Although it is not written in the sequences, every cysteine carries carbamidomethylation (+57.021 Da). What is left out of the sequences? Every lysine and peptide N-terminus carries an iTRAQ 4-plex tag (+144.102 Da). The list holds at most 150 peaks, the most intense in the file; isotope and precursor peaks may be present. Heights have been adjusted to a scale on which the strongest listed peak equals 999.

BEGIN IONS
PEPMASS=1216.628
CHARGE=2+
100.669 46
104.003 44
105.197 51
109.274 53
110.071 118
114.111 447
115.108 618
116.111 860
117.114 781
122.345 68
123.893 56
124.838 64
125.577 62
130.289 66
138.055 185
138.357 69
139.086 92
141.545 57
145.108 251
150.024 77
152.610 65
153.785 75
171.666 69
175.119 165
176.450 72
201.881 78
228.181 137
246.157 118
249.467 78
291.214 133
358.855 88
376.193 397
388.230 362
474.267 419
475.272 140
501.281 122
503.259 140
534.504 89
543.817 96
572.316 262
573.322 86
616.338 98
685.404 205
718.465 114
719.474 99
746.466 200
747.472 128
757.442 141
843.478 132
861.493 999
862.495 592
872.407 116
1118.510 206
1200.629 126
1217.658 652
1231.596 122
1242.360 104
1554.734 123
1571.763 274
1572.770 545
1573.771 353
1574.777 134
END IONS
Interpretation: TLDKDPMLLSGTHVMEGSGR
Probability: 90%
Runners-up: -
Formula: C97[13C]6H174N28[15N]2O33S2 | Calculated mass: 2431.2443 Da | Backbone bonds with an ion: 7 of 19 | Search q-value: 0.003 | Protein match: Plasma membrane calcium-transporting ATPase 4 (Atp2b4, Q6Q477) | Measured neutral mass: 2431.241 Da | Order not shown by the fragments: L2-D3, P6-T12, H13-E16, G17-G19
Fragment annotation:
175.119 → y1
376.193 → y4
872.407 → y8
1571.763 → y15
246.157 → b1
474.267 → b3
746.466 → b4
861.493 → b5
1554.734 → y15-17
843.478 → b5-18
718.465 → a4
503.259 → internal DKD
616.338 → internal LDKD
110.071 → Imm-H
145.108 → tag ion
114.111 → reporter
115.108 → reporter
116.111 → reporter
117.114 → reporter
475.272 → b3 iso1
719.474 → a4 iso1
747.472 → b4 iso1
862.495 → b5 iso1

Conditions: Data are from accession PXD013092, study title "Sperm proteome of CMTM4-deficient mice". Origin (species): Mus musculus. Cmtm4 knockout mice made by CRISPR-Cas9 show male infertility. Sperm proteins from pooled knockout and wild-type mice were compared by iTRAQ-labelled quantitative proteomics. Sample details: material: sperm; itraq mix: Cmtm4 knockout and wild type. Protease for the digest: trypsin. These spectra were measured on Q Exactive.